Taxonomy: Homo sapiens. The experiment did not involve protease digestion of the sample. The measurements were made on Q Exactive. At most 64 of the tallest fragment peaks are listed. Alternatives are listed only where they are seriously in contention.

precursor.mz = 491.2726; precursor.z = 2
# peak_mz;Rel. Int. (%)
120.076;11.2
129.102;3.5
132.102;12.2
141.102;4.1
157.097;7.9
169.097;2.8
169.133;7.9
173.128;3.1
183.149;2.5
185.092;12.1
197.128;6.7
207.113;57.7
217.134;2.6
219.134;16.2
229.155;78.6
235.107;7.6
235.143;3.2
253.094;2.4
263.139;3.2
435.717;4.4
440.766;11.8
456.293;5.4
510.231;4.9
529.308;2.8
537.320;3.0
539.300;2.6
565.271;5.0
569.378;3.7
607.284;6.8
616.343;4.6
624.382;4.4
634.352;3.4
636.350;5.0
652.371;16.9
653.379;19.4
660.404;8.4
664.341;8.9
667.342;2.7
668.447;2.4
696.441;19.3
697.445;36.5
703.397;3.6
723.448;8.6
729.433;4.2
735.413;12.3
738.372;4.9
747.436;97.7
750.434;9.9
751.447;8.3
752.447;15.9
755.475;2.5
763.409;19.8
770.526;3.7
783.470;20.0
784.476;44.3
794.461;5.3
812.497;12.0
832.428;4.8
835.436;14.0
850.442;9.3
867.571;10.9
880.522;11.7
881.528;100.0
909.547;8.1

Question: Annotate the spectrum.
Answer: 132.102 (y1), 219.134 (y2), 660.404 (y6), 747.436 (y7), 235.107 (b2), 565.271 (b5), 664.341 (b6), 763.409 (b7), 850.442 (b8), 832.428 (b8-18), 207.113 (a2), 636.350 (a6), 735.413 (a7)

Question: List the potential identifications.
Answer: SFSSRVVSL
Estimated confidence: 0.99